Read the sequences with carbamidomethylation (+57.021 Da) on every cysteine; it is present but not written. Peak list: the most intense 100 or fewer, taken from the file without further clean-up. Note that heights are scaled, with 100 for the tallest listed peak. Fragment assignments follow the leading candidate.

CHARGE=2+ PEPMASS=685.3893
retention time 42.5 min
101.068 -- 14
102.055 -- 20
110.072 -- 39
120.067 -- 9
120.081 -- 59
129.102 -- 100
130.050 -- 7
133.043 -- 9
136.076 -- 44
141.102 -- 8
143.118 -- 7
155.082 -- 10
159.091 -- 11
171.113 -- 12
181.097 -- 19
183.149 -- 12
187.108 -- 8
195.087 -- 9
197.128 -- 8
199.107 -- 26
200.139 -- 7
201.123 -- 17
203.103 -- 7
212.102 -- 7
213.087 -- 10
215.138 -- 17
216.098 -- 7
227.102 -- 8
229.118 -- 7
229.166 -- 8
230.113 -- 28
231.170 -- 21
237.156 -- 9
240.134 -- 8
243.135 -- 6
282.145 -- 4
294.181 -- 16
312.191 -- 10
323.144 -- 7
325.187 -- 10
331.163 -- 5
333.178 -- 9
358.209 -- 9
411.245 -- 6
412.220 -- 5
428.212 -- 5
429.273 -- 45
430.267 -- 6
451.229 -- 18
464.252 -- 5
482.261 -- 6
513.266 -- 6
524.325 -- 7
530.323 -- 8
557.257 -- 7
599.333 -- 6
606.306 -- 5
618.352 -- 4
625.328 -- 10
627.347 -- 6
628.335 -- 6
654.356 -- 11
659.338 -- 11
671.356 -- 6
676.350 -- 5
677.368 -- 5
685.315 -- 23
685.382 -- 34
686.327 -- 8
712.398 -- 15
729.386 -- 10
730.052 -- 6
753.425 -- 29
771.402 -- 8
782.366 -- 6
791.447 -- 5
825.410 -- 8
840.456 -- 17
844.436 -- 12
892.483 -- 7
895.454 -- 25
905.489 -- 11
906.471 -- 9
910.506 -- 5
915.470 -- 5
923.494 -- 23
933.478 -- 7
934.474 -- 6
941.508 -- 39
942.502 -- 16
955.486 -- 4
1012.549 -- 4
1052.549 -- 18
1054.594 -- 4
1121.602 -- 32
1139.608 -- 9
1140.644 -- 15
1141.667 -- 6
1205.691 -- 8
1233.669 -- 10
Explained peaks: 429.273 y4; 941.508 b9; 685.382 p(2+); 1121.602 b11-H2O; 753.425 b7; 230.113 b2; 923.494 b9-H2O; 231.170 y2; 840.456 b8; 294.181 internal-PTL-H2O; 1140.644 y11; 654.356 b6; 325.187 internal-PQV; 213.087 b2-NH3; 312.191 internal-PTL; 358.209 b3; 1139.608 b11; 530.323 y5; 212.102 b2-H2O; 513.266 internal-PQVST; 599.333 y6-H2O; 412.220 b4-NH3; 1012.549 y10
Candidates:
1. TQKAPQVSTPTLV | high
Modified residues: none; Formula: C60H104N16O20; Calculated monoisotopic mass: 1368.7613 Da; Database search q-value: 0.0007; Taxon: Mus musculus; Residues the ladder does not order: T1-Q2, A4-Q6, P10-T11, L12-V13

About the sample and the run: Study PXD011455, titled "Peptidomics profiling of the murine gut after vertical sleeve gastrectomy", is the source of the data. Species of origin: Mus musculus. Tissue homogenised in 6M guanidine HCl, proteins precipitated with 80% acetonitrile, HLB micro-elution SPE, reduction and alkylation; nano and normal flow LC-MS/MS on Ultimate 3000 with Q Exactive Plus, data-dependent acquisition, intact peptide search. Conditions of this sample: extract: 80% acetonitrile supernatant, HLB solid phase extraction, reduced and alkylated peptides. Measurement was carried out with no protease digestion.